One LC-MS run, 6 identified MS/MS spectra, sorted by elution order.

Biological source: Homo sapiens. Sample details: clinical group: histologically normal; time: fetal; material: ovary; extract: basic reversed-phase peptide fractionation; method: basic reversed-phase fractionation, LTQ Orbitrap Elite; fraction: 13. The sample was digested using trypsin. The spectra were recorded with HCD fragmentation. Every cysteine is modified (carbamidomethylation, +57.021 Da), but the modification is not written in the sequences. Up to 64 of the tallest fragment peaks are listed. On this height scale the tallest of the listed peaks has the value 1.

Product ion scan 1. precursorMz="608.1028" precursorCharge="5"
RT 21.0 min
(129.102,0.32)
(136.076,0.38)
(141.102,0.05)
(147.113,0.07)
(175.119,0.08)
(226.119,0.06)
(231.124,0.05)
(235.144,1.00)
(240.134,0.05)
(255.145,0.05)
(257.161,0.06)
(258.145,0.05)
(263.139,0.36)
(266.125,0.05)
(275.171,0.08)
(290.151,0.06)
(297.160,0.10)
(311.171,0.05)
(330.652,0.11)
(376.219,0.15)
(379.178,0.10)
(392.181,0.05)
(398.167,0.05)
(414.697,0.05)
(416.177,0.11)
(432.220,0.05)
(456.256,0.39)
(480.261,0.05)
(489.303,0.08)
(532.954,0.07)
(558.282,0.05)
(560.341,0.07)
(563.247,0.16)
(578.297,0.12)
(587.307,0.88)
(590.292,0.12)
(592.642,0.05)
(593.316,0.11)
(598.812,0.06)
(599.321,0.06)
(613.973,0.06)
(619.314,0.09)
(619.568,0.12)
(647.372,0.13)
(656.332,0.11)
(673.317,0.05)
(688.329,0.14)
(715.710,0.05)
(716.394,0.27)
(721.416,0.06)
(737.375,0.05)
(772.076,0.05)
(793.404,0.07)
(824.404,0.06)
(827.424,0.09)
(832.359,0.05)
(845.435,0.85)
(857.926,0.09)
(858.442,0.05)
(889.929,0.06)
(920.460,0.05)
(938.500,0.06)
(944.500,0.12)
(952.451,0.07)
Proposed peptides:
  GDKDFPPAAAQVAHQKPHASM(+15.99)DKHPSPR 90%
Precursor mass error: -0.3 ppm; Precursor neutral mass: 3035.478 Da; Order not fixed by the main ion series: G1-D4, A9-V12, H14-K16, P17-A19, S20-D22, P25-P27
Peak annotations:
(129.102,0.32) ?
(136.076,0.38) ?
(141.102,0.05) ?
(147.113,0.07) ?
(175.119,0.08) y1
(226.119,0.06) ?
(231.124,0.05) ?
(235.144,1.00) ?
(240.134,0.05) int. PAA
(255.145,0.05) y2-NH3
(257.161,0.06) ?
(258.145,0.05) ?
(263.139,0.36) ?
(266.125,0.05) ?
(275.171,0.08) ?
(290.151,0.06) ?
(297.160,0.10) y5^2
(311.171,0.05) int. PAAA
(330.652,0.11) b6^2
(376.219,0.15) ?
(379.178,0.10) b7^2
(392.181,0.05) ?
(398.167,0.05) b4-H2O
(414.697,0.05) b8^2
(416.177,0.11) b4
(432.220,0.05) ?
(456.256,0.39) y4
(480.261,0.05) ?
(489.303,0.08) ?
(532.954,0.07) ?
(558.282,0.05) ?
(560.341,0.07) ?
(563.247,0.16) b5
(578.297,0.12) ?
(587.307,0.88) ?
(590.292,0.12) y15^3
(592.642,0.05) ?
(593.316,0.11) y5
(598.812,0.06) ?
(599.321,0.06) ?
(613.973,0.06) y16^3
(619.314,0.09) ?
(619.568,0.12) ?
(647.372,0.13) ?
(656.332,0.11) b19^3
(673.317,0.05) ?
(688.329,0.14) y12^2
(715.710,0.05) ?
(716.394,0.27) ?
(721.416,0.06) y6
(737.375,0.05) ?
(772.076,0.05) ?
(793.404,0.07) ?
(824.404,0.06) ?
(827.424,0.09) ?
(832.359,0.05) ?
(845.435,0.85) ?
(857.926,0.09) ?
(858.442,0.05) ?
(889.929,0.06) ?
(920.460,0.05) y16^2
(938.500,0.06) ?
(944.500,0.12) ?
(952.451,0.07) b10-H2O

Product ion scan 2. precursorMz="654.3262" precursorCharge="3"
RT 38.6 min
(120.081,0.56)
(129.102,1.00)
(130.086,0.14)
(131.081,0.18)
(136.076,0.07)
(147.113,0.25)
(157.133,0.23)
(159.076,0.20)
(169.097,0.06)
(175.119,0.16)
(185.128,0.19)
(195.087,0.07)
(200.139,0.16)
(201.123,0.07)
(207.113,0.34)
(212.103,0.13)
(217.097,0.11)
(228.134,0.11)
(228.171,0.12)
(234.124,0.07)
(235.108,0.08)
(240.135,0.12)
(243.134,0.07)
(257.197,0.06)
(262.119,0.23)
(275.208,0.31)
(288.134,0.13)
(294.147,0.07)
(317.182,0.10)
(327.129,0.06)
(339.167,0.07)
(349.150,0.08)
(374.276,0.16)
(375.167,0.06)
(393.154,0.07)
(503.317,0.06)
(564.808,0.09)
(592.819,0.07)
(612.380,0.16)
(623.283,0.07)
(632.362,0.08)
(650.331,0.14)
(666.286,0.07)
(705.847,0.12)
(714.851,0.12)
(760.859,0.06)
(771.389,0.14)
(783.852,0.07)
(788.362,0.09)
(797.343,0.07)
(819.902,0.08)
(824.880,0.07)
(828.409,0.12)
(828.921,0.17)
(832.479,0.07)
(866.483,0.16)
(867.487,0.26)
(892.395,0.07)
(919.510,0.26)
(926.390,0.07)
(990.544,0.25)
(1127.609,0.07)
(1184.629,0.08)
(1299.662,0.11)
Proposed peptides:
  ASFNLEDGHASSLEEVKK 99%
Precursor mass error: +1.5 ppm; Precursor neutral mass: 1959.957 Da; Order not fixed by the main ion series: A1-S2, S12-L13
Peak annotations:
(120.081,0.56) immonium F
(129.102,1.00) y1-H2O
(130.086,0.14) y1-NH3
(131.081,0.18) a2
(136.076,0.07) ?
(147.113,0.25) y1
(157.133,0.23) ?
(159.076,0.20) b2
(169.097,0.06) ?
(175.119,0.16) ?
(185.128,0.19) ?
(195.087,0.07) int. GH
(200.139,0.16) int. NL-CO
(201.123,0.07) int. SL
(207.113,0.34) int. SF-CO
(212.103,0.13) ?
(217.097,0.11) int. SF-H2O
(228.134,0.11) int. NL
(228.171,0.12) int. VK
(234.124,0.07) int. FN-CO
(235.108,0.08) int. SF
(240.135,0.12) ?
(243.134,0.07) int. LE
(257.197,0.06) y2-H2O
(262.119,0.23) int. FN
(275.208,0.31) y2
(288.134,0.13) b3-H2O
(294.147,0.07) ?
(317.182,0.10) ?
(327.129,0.06) ?
(339.167,0.07) ?
(349.150,0.08) int. SFN
(374.276,0.16) y3
(375.167,0.06) ?
(393.154,0.07) ?
(503.317,0.06) y4
(564.808,0.09) ?
(592.819,0.07) y11^2
(612.380,0.16) ?
(623.283,0.07) ?
(632.362,0.08) y5
(650.331,0.14) y12^2
(666.286,0.07) ?
(705.847,0.12) y13-H2O^2
(714.851,0.12) y13^2
(760.859,0.06) ?
(771.389,0.14) y14^2
(783.852,0.07) ?
(788.362,0.09) ?
(797.343,0.07) ?
(819.902,0.08) y15-NH3^2
(824.880,0.07) ?
(828.409,0.12) y15^2
(828.921,0.17) ?
(832.479,0.07) y7
(866.483,0.16) ?
(867.487,0.26) ?
(892.395,0.07) ?
(919.510,0.26) y8
(926.390,0.07) ?
(990.544,0.25) y9
(1127.609,0.07) y10
(1184.629,0.08) y11
(1299.662,0.11) y12

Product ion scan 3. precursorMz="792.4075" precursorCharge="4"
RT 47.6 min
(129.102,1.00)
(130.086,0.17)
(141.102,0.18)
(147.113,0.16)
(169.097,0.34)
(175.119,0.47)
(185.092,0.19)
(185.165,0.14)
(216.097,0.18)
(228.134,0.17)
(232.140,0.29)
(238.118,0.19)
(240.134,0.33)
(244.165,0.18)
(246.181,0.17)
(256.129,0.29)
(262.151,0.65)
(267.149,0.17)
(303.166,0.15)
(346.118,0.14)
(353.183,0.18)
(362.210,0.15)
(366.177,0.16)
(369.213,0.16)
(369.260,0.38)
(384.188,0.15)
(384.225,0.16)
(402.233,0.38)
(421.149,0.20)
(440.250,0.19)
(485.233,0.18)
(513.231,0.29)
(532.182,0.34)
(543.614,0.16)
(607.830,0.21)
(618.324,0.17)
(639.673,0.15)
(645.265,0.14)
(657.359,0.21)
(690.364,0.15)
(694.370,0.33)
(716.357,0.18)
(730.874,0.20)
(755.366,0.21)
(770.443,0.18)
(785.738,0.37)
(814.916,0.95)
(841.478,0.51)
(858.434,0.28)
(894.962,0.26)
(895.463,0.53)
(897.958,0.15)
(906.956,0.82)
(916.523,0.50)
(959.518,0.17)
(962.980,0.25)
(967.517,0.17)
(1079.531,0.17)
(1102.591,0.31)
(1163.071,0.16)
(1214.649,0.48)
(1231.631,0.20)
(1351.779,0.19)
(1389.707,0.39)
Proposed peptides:
  SSKVPSALAPASQEPSPAASAEADGKLIQDSR selected as M+1 90%
Precursor neutral mass: 3165.601 Da (M+1 peak); Order not fixed by the main ion series: S1-K3, P5-A7, P10-E14, P17-A18, S20-A21, A23-D24, G25-L27, I28-D30
Peak annotations:
(129.102,1.00) ?
(130.086,0.17) ?
(141.102,0.18) int. AP-CO
(147.113,0.16) ?
(169.097,0.34) int. AP
(175.119,0.47) y1
(185.092,0.19) int. PS
(185.165,0.14) ?
(216.097,0.18) int. SQ
(228.134,0.17) ?
(232.140,0.29) ?
(238.118,0.19) int. PSA-H2O
(240.134,0.33) int. APA
(244.165,0.18) ?
(246.181,0.17) ?
(256.129,0.29) int. PSA
(262.151,0.65) y2
(267.149,0.17) ?
(303.166,0.15) b3
(346.118,0.14) ?
(353.183,0.18) int. PSPA
(362.210,0.15) ?
(366.177,0.16) ?
(369.213,0.16) int. PSAL
(369.260,0.38) ?
(384.188,0.15) int. PASQ
(384.225,0.16) b4-H2O
(402.233,0.38) b4
(421.149,0.20) ?
(440.250,0.19) int. PSALA
(485.233,0.18) ?
(513.231,0.29) int. PASQE
(532.182,0.34) ?
(543.614,0.16) y16^3
(607.830,0.21) ?
(618.324,0.17) y5
(639.673,0.15) ?
(645.265,0.14) ?
(657.359,0.21) b7
(690.364,0.15) ?
(694.370,0.33) ?
(716.357,0.18) ?
(730.874,0.20) y14^2
(755.366,0.21) ?
(770.443,0.18) b8
(785.738,0.37) ?
(814.916,0.95) y16^2
(841.478,0.51) b9
(858.434,0.28) y17^2
(894.962,0.26) ?
(895.463,0.53) ?
(897.958,0.15) y18-H2O^2
(906.956,0.82) y18^2
(916.523,0.50) y8
(959.518,0.17) ?
(962.980,0.25) y19-NH3^2
(967.517,0.17) ?
(1079.531,0.17) ?
(1102.591,0.31) y10
(1163.071,0.16) y23^2
(1214.649,0.48) ?
(1231.631,0.20) y11
(1351.779,0.19) ?
(1389.707,0.39) y13

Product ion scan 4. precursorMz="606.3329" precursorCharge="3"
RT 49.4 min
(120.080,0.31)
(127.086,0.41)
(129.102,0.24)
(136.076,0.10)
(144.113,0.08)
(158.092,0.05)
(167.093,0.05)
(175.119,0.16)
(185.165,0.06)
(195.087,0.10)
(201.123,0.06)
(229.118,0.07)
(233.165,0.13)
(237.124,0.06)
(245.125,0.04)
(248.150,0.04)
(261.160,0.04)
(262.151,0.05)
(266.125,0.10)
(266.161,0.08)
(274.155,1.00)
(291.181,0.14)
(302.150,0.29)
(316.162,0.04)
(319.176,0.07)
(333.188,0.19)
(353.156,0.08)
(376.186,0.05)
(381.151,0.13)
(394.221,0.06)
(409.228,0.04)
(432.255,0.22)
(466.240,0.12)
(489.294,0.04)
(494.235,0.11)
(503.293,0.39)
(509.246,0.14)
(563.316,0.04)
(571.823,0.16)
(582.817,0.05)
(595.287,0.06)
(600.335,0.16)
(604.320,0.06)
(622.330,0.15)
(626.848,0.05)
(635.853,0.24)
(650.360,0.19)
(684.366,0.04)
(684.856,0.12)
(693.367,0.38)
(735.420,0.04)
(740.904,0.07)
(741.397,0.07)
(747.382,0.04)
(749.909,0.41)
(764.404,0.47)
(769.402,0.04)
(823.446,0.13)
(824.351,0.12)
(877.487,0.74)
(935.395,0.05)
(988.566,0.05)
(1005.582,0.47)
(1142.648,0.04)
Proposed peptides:
  (+43.01)-KFLDAGHKLNFAVASR 99%
Precursor mass error: +1.4 ppm; Precursor neutral mass: 1815.977 Da; Order not fixed by the main ion series: none
Peak annotations:
(120.080,0.31) immonium F
(127.086,0.41) ?
(129.102,0.24) ?
(136.076,0.10) ?
(144.113,0.08) a1
(158.092,0.05) y1-NH3
(167.093,0.05) int. GH-CO
(175.119,0.16) y1
(185.165,0.06) ?
(195.087,0.10) int. GH
(201.123,0.06) int. LD-CO
(229.118,0.07) int. LD
(233.165,0.13) int. FL-CO
(237.124,0.06) ?
(245.125,0.04) y2-NH3
(248.150,0.04) ?
(261.160,0.04) int. FL
(262.151,0.05) y2
(266.125,0.10) int. AGH
(266.161,0.08) int. HK
(274.155,1.00) ?
(291.181,0.14) a2
(302.150,0.29) b2-NH3
(316.162,0.04) y3-NH3
(319.176,0.07) b2
(333.188,0.19) y3
(353.156,0.08) ?
(376.186,0.05) int. FLD
(381.151,0.13) int. DAGH
(394.221,0.06) int. AGHK
(409.228,0.04) ?
(432.255,0.22) b3
(466.240,0.12) ?
(489.294,0.04) ?
(494.235,0.11) ?
(503.293,0.39) y5
(509.246,0.14) ?
(563.316,0.04) y10-NH3^2
(571.823,0.16) y10^2
(582.817,0.05) ?
(595.287,0.06) ?
(600.335,0.16) y11^2
(604.320,0.06) ?
(622.330,0.15) ?
(626.848,0.05) y12-H2O^2
(635.853,0.24) y12^2
(650.360,0.19) y6
(684.366,0.04) b12-H2O^2
(684.856,0.12) b12-NH3^2
(693.367,0.38) b12^2
(735.420,0.04) ?
(740.904,0.07) y14-H2O^2
(741.397,0.07) y14-NH3^2
(747.382,0.04) y7-NH3
(749.909,0.41) y14^2
(764.404,0.47) y7
(769.402,0.04) ?
(823.446,0.13) y15^2
(824.351,0.12) ?
(877.487,0.74) y8
(935.395,0.05) ?
(988.566,0.05) ?
(1005.582,0.47) y9
(1142.648,0.04) y10

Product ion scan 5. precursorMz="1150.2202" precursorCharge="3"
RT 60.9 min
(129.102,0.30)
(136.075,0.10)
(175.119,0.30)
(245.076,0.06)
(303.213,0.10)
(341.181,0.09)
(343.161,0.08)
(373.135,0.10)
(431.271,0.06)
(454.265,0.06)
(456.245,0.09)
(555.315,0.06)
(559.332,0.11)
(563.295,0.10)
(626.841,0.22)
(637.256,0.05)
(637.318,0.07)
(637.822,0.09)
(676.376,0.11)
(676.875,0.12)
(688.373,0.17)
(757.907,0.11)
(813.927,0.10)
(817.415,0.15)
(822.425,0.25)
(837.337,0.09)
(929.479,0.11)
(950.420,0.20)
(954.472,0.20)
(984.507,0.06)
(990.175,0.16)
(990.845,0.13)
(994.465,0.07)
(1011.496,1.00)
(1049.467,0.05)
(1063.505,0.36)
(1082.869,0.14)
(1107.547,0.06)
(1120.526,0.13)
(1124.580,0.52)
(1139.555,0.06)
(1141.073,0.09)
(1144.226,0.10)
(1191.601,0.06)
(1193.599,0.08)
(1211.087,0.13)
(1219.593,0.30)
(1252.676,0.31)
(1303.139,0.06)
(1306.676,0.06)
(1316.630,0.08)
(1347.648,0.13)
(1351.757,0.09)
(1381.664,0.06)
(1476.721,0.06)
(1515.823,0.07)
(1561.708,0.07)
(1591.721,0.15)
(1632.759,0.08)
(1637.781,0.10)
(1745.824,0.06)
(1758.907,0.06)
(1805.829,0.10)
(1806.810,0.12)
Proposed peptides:
  SDYDREALLGVQEDVDEYVKLGHEEQQKR 90%
Precursor mass error: -4.5 ppm; Precursor neutral mass: 3447.639 Da; Order not fixed by the main ion series: S1-D2, Y3-R5, E6-A7, E13-D14, V15-D16
Peak annotations:
(129.102,0.30) ?
(136.075,0.10) immonium Y
(175.119,0.30) y1
(245.076,0.06) int. ED
(303.213,0.10) y2
(341.181,0.09) ?
(343.161,0.08) ?
(373.135,0.10) int. QED
(431.271,0.06) y3
(454.265,0.06) ?
(456.245,0.09) ?
(555.315,0.06) ?
(559.332,0.11) y4
(563.295,0.10) ?
(626.841,0.22) y10^2
(637.256,0.05) b5
(637.318,0.07) ?
(637.822,0.09) ?
(676.376,0.11) y11^2
(676.875,0.12) y11^2 isotope
(688.373,0.17) y5
(757.907,0.11) y12^2
(813.927,0.10) ?
(817.415,0.15) y6
(822.425,0.25) y13^2
(837.337,0.09) b7
(929.479,0.11) y15^2
(950.420,0.20) b8
(954.472,0.20) y7
(984.507,0.06) ?
(990.175,0.16) ?
(990.845,0.13) ?
(994.465,0.07) y8-NH3
(1011.496,1.00) y8
(1049.467,0.05) b18^2
(1063.505,0.36) b9
(1082.869,0.14) y27^3
(1107.547,0.06) y9-NH3
(1120.526,0.13) b10
(1124.580,0.52) y9
(1139.555,0.06) ?
(1141.073,0.09) ?
(1144.226,0.10) parent-H2O^3
(1191.601,0.06) a11
(1193.599,0.08) ?
(1211.087,0.13) b21-NH3^2
(1219.593,0.30) b11
(1252.676,0.31) y10
(1303.139,0.06) ?
(1306.676,0.06) y22^2
(1316.630,0.08) b23^2
(1347.648,0.13) b12
(1351.757,0.09) ?
(1381.664,0.06) ?
(1476.721,0.06) ?
(1515.823,0.07) ?
(1561.708,0.07) ?
(1591.721,0.15) b14
(1632.759,0.08) ?
(1637.781,0.10) b28^2
(1745.824,0.06) ?
(1758.907,0.06) ?
(1805.829,0.10) b16
(1806.810,0.12) ?

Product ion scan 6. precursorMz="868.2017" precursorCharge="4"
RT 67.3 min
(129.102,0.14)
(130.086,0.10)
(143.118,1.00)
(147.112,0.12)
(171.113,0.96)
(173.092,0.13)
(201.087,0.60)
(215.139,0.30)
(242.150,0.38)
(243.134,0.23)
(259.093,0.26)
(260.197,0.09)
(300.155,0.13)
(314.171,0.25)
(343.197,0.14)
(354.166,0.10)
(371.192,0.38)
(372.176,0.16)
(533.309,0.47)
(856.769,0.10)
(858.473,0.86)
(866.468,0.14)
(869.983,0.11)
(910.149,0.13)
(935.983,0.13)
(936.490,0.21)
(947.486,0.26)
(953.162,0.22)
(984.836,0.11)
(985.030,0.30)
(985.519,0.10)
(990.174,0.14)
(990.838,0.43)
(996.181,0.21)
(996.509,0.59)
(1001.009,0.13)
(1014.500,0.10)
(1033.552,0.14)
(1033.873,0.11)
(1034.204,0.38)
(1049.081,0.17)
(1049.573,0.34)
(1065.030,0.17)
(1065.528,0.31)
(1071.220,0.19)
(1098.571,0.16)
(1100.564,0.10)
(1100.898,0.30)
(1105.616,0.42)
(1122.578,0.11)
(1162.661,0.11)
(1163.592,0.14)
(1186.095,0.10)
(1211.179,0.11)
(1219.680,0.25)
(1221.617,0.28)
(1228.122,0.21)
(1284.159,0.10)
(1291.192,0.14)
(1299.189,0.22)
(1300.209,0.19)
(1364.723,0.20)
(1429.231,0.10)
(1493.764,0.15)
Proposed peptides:
  AVAEIEEMCNILKTEGVTVRRPDPIDWSLK 99%
Precursor mass error: +0.9 ppm; Precursor neutral mass: 3468.778 Da; Order not fixed by the main ion series: A1-V2, C9-I11, T14-E15, G16-R20, R21-D23, P24-D26, W27-S28
Peak annotations:
(129.102,0.14) y1-H2O
(130.086,0.10) y1-NH3
(143.118,1.00) a2
(147.112,0.12) y1
(171.113,0.96) b2
(173.092,0.13) int. AE-CO
(201.087,0.60) int. AE
(215.139,0.30) int. EI-CO
(242.150,0.38) b3
(243.134,0.23) int. EI
(259.093,0.26) int. EE
(260.197,0.09) y2
(300.155,0.13) int. VAE
(314.171,0.25) int. AEI
(343.197,0.14) a4
(354.166,0.10) int. EIE-H2O
(371.192,0.38) b4
(372.176,0.16) int. EIE
(533.309,0.47) y4
(856.769,0.10) ?
(858.473,0.86) y7
(866.468,0.14) y22^3
(869.983,0.11) y15^2
(910.149,0.13) y23^3
(935.983,0.13) ?
(936.490,0.21) ?
(947.486,0.26) ?
(953.162,0.22) y24^3
(984.836,0.11) ?
(985.030,0.30) y17^2
(985.519,0.10) ?
(990.174,0.14) ?
(990.838,0.43) ?
(996.181,0.21) y25^3
(996.509,0.59) y25^3 isotope
(1001.009,0.13) ?
(1014.500,0.10) ?
(1033.552,0.14) ?
(1033.873,0.11) y26^3
(1034.204,0.38) y26^3 isotope
(1049.081,0.17) y18^2
(1049.573,0.34) ?
(1065.030,0.17) ?
(1065.528,0.31) ?
(1071.220,0.19) ?
(1098.571,0.16) ?
(1100.564,0.10) y28^3
(1100.898,0.30) y28^3 isotope
(1105.616,0.42) y19^2
(1122.578,0.11) b20^2
(1162.661,0.11) ?
(1163.592,0.14) ?
(1186.095,0.10) ?
(1211.179,0.11) ?
(1219.680,0.25) ?
(1221.617,0.28) ?
(1228.122,0.21) ?
(1284.159,0.10) ?
(1291.192,0.14) ?
(1299.189,0.22) y22^2
(1300.209,0.19) ?
(1364.723,0.20) y23^2
(1429.231,0.10) y24^2
(1493.764,0.15) y25^2